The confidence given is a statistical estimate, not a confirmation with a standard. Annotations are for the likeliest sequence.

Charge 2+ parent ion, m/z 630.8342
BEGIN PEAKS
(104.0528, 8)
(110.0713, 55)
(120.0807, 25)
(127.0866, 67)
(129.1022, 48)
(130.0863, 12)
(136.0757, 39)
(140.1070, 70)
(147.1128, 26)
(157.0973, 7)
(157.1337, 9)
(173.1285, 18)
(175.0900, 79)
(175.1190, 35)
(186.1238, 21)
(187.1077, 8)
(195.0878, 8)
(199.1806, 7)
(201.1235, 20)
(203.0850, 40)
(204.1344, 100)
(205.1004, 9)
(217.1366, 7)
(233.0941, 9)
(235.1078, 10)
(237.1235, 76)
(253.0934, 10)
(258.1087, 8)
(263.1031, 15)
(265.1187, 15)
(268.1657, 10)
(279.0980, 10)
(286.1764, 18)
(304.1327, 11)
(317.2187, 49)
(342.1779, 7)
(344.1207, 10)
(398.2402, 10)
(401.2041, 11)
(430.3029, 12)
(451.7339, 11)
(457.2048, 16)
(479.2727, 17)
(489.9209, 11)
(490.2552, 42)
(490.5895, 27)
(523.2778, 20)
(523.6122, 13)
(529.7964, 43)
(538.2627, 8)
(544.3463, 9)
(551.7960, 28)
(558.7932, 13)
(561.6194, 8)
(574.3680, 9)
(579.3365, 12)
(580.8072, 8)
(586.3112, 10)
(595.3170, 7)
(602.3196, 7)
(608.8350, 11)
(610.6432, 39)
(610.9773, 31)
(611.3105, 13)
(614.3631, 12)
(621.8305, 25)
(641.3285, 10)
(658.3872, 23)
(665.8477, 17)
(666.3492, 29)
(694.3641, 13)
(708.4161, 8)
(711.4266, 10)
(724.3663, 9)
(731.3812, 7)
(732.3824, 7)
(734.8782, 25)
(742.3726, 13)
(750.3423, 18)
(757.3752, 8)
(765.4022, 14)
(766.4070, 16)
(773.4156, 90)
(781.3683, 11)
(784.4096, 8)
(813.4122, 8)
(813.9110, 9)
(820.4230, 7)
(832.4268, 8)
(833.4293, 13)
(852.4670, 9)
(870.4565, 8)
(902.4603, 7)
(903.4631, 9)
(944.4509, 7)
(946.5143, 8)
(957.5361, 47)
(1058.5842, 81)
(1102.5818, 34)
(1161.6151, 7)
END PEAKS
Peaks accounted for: y1+ +K at 147.1128; y2+ +G at 204.1344; y3+ +L at 317.2187; y4+ +L at 430.3029; y5+ +N at 544.3463; y6+ +N at 658.3872; y7+ +D at 773.4156; y8+ +K(+56.03) at 957.5361; y8++ at 479.2727; y9+ +T at 1058.5842; y9++ at 529.7964; y10++ +M at 595.3170; b2+ +AM at 203.0850; b3+ +T at 304.1327; b8+ at 944.4509; y1-H2O+ at 129.1022; y1-NH3+ at 130.0863; y2-H2O+ at 186.1238; y2-NH3+ at 187.1077; y10-H2O++ at 586.3112; a2+ at 175.0900; parent-H2O++ at 621.8305; NNL internal at 342.1779; DNN internal at 344.1207; NLLG internal at 398.2402; TK(+56.03)D internal at 401.2041; DNNL internal at 457.2048; M immonium at 104.0528
Likeliest peptide: AMTK(+56.03)DNNLLGK (high)
Precursor mass error: -0.4 ppm | Intensity explained: 40% | Observed mass: 1259.654 Da | Residues whose order the peaks leave open: none

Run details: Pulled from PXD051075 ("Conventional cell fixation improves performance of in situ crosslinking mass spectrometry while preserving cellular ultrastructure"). Organisms in this study: Escherichia coli and Homo sapiens. The sample: strain: A549; material: cells; treatment: no fixation; dose: 1 mM labeling reagent; time: 30 min labeling; medium: Ham's F-12K with 10% FBS. Cleaved with trypsin. The mass spectrometer used was Orbitrap Eclipse, with HCD as the fragmentation method.